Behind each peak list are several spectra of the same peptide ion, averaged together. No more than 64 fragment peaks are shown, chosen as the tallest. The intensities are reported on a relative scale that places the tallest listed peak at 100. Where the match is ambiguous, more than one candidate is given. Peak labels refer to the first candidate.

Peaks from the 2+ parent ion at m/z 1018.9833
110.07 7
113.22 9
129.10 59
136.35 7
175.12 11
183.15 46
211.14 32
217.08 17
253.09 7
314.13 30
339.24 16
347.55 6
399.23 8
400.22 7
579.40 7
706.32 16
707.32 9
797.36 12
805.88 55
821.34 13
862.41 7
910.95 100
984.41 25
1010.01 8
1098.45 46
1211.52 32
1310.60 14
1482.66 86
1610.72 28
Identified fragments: 175.12 [y1 +R], 706.32 [y5], 821.34 [y6 +D], 984.41 [y7 +Y], 1098.45 [y8 +N], 1211.52 [y9 +L], 1310.60 [y10 +V], 1482.66 [y12 +GD], 1610.72 [y13 +K], 805.88 [y13^2], 862.41 [y14^2 +I], 910.95 [y15^2 +P], 217.08 [b2 +SE], 314.13 [b3 +P], 797.36 [y13-NH3^2], 183.15 [int(PI-CO)], 211.14 [int(PI)], 339.24 [int(PIK)], 400.22 [int(KGDV)]
Possible peptides: {"SEPIKGDVLNYDEVM(+43.01)ER": "almost certain, 99%"}
Elemental formula: C86H137N23O32S | Calculated monoisotopic mass: 2035.9521 Da | Bonds covered: 11 of 16 | Protein's organism: Escherichia coli

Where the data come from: The sample was sourced from Escherichia coli. Fragmented by HCD.